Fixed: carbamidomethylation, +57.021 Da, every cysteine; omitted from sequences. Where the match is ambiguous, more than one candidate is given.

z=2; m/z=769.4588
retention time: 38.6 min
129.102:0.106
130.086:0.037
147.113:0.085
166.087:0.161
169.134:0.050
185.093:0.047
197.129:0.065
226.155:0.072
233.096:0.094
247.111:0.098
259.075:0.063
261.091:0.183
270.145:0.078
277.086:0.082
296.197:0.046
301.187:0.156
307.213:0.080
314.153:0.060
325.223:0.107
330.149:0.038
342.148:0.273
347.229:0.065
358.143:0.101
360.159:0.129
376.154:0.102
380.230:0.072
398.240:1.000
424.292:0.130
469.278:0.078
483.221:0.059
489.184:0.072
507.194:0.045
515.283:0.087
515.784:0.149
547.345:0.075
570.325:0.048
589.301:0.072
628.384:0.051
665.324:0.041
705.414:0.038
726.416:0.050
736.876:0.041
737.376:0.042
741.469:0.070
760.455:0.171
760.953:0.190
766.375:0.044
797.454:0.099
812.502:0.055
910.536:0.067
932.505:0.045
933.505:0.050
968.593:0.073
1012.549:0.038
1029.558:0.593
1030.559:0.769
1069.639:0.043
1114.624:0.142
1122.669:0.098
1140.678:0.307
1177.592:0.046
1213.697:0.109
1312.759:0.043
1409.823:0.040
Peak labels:
129.10,y1-18
130.09,y1-17
147.11,y1
169.13,int PV-28
197.13,int PV
226.16,b2
270.15,int TAP
296.20,int PVV
301.19,y3
307.21,b3-18
325.22,b3
380.23,y4-18
398.24,y4
424.29,b4
469.28,y5
570.33,y6
628.38,b6
705.41,y15^2+
726.42,y8
741.47,b7
760.46,p-18^2+
760.95,p-17^2+
797.45,y9
812.50,b8
910.54,y10
968.59,b10
1069.64,b11
1114.62,y12
1122.67,b12-18
1140.68,b12
1213.70,y13
1312.76,y14
1409.82,y15
Proposed peptide: KPVVGFIAGVTAPPGK
Confidence: secure
Modified residues: none
Formula: C73H120N18O18
Theoretical neutral mass: 1536.9028 Da
Error: +0.2 ppm
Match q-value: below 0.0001
Source protein: Succinate--CoA ligase [ADP-forming] subunit alpha (sucD, Q0KE74)
Species: Cupriavidus necator
Neutral mass: 1536.903 Da
Residues the ladder does not order: G5-F6, G9-V10, P14-G15
Probable co-eluting peptide: EM(+15.99)VMPGDNVSITVK, 2+, precursor 768.38. Ions: b2 277.09, y3 347.23, b3 376.15, b4 507.19, y5 547.35, y9 932.51, y10 1029.56

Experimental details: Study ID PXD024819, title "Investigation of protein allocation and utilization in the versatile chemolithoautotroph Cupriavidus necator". Taxon: Cupriavidus necator H16. Recorded for this sample: strain: H16 (DSM 428); genome: GCA_000009285.2; material: whole cells; setting: chemostat steady state; medium: minimal medium, ammonium limitation (fructose carbon source); dilution rate: 0.20 per hour. The proteins were cleaved with trypsin. MS/MS on Q Exactive HF, fragmentation by HCD.